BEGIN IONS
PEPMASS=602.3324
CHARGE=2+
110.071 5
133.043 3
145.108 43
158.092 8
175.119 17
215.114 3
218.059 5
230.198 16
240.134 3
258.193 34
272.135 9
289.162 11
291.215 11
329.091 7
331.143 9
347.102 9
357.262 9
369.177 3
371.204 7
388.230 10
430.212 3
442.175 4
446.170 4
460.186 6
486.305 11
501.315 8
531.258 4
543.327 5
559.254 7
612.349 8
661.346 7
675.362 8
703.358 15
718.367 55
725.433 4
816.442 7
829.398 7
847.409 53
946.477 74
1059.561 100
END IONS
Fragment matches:
y1	175.12
y3	289.16
y4	388.23
y5	501.32
y6	661.35
y7	718.37
y8	847.41
y9	946.48
b1	258.19
b2	357.26
b3	486.31
b4	543.33
b5	703.36
b6	816.44
y1-17	158.09
y2-17	215.11
y3-17	272.14
y4-17	371.20
y8-18	829.40
a1	230.20
a5	675.36
int GC[Carbamidomethyl]	218.06
int EGC[Carbamidomethyl]-18	329.09
int GC[Carbamidomethyl]L	331.14
int EGC[Carbamidomethyl]	347.10
int GC[Carbamidomethyl]LV	430.21
int VEGC[Carbamidomethyl]	446.17
int EGC[Carbamidomethyl]L	460.19
immonium C(cam)	133.04
intact tag	145.11
Interpretation: [iTRAQ4plex]-LVEGC[Carbamidomethyl]LVGGR - almost certain
Modified residues: an iTRAQ 4-plex tag on the N-terminus and carbamidomethylation on C5 | Elemental formula: C48[13C]3H90N15[15N]O15S | Share of listed intensity explained: 76% | Backbone bonds with an ion: 8 of 9 | Species: Mus musculus | Measured neutral mass: 1202.650 Da | Order not fixed by the main ion series: none

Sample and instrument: Material from Mus musculus was analysed. The sample: material: sperm; itraq mix: Cmtm4 knockout and wild type. Proteolytic enzyme: trypsin. Run on Q Exactive.